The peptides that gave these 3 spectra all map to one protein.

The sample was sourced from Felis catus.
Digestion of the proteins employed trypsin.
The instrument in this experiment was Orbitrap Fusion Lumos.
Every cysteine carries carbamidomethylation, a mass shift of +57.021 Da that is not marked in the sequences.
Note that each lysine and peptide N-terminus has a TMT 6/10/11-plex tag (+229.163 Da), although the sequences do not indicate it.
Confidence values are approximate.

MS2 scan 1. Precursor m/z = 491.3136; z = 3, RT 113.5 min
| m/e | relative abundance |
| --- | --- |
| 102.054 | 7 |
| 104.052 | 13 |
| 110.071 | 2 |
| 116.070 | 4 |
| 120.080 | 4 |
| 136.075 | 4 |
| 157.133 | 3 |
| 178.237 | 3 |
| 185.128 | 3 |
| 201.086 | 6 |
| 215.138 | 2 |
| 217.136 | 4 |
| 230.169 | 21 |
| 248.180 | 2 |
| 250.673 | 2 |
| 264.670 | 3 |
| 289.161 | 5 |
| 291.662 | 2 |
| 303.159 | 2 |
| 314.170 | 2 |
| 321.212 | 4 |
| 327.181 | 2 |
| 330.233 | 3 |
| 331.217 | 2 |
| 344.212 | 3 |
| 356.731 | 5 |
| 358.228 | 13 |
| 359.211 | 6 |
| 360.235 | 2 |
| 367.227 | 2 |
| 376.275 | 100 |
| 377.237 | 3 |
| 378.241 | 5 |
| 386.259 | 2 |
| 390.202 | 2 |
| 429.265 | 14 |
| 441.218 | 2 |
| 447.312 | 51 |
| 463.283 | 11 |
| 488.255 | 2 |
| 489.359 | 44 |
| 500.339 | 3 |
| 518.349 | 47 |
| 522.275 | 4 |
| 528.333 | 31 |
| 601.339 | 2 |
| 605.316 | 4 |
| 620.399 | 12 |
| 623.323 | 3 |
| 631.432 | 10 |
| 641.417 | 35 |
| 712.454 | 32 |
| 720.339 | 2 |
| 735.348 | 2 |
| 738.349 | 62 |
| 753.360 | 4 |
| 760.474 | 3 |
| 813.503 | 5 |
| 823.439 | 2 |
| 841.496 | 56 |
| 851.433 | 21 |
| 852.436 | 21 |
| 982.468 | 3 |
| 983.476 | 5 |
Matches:
1) QAVLAELAAK	99%
Ions assigned:
imm E	102.054
LA-CO internal	157.133
LA internal	185.128
AE internal	201.086
tag ion	230.169
LAE internal	314.170
a1+	330.233
b1+	358.228
y1+	376.275
b2+	429.265
y2+	447.312
a3+	500.339
y3+	518.349
b3+	528.333
y4+	631.432
b4+	641.417
b5+	712.454
y5+	760.474
y6-H2O+	813.503
b6+	841.496

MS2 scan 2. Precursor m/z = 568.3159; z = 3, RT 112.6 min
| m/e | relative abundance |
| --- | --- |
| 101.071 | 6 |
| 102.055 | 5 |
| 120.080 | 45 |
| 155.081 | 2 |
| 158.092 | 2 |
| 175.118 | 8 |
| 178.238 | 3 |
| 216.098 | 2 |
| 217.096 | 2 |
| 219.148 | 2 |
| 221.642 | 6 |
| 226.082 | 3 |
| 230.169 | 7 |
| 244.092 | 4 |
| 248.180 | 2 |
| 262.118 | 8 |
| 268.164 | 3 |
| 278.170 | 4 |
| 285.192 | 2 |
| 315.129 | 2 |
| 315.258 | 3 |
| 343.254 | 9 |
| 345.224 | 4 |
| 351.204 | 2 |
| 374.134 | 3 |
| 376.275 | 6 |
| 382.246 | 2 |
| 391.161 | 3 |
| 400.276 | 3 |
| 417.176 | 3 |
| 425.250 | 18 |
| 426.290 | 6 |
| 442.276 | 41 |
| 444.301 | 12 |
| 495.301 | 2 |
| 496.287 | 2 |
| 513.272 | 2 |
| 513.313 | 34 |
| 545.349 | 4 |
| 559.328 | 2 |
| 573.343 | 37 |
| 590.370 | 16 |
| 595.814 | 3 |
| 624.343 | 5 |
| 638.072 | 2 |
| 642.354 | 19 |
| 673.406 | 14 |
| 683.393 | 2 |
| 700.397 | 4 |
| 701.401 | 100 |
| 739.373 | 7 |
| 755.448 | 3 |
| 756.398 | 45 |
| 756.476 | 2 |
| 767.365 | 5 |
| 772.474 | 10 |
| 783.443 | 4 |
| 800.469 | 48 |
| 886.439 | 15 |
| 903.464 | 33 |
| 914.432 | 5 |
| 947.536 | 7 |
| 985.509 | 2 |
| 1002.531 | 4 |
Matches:
1) LTEQVFNEAPGIR	99%
Ions assigned:
imm Q	101.071
imm E	102.055
imm F	120.080
PG internal	155.081
y1-NH3+	158.092
y1+	175.118
NE-CO internal	216.098
y4++	221.642
NE-H2O internal	226.082
tag ion	230.169
NE internal	244.092
FN internal	262.118
PGI internal	268.164
NEA internal	315.129
a1+	315.258
b1+	343.254
y3+	345.224
FNE internal	391.161
y4-NH3+	425.250
b2-H2O+	426.290
y4+	442.276
b2+	444.301
y5-NH3+	496.287
y5+	513.313
a3+	545.349
b3+	573.343
y6-H2O+	624.343
y6+	642.354
a4+	673.406
b4-H2O+	683.393
b4+	701.401
y7-NH3+	739.373
y7+	756.398
a5+	772.474
b5-NH3+	783.443
b5+	800.469
y8-NH3+	886.439
y8+	903.464
b6+	947.536
y9-NH3+	985.509
y9+	1002.531

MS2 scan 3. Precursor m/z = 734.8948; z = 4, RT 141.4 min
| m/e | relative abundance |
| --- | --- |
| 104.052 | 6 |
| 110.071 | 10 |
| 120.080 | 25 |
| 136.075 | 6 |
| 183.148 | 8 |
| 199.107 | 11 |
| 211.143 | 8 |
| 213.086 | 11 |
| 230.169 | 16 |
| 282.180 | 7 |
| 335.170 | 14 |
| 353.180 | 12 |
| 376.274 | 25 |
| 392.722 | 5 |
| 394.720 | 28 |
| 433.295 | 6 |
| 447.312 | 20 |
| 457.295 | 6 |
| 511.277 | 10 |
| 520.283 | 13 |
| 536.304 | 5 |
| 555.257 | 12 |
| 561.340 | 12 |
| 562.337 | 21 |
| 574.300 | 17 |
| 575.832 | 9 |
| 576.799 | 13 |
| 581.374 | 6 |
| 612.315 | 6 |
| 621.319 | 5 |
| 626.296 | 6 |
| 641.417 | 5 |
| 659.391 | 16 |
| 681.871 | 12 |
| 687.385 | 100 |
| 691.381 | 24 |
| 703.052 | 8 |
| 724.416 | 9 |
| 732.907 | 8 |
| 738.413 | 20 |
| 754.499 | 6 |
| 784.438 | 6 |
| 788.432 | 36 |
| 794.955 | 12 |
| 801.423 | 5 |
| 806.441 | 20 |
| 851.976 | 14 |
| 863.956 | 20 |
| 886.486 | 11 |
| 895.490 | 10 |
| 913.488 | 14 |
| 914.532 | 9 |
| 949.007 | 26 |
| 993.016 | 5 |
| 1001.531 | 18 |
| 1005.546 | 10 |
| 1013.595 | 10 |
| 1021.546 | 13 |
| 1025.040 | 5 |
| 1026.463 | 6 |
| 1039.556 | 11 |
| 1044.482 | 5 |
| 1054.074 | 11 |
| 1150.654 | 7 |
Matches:
1) QVLALCVHPDLLNSPDFPEDAK	99%
Ions assigned:
imm H	110.071
imm F	120.080
PD internal	213.086
tag ion	230.169
y1+	376.274
y5++	394.720
y2+	447.312
b2+	457.295
y3+	562.337
b8++	575.832
b4+	641.417
b10++	681.871
y4+	691.381
b11++	738.413
b5+	754.499
y5+	788.432
b12++	794.955
b13++	851.976
b14-H2O++	886.486
b14++	895.490
b6+	914.532
b16-NH3++	993.016
b16++	1001.531
b7+	1013.595
b8+	1150.654

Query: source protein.
alanine transaminase (GPT, A0ABI7VSH9).

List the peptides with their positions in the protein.
QVLALCVHPDLLNSPDFPEDAK (84-105), QAVLAELAAK (380-389), LTEQVFNEAPGIR (392-404).

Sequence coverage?
45/557 residues (8%).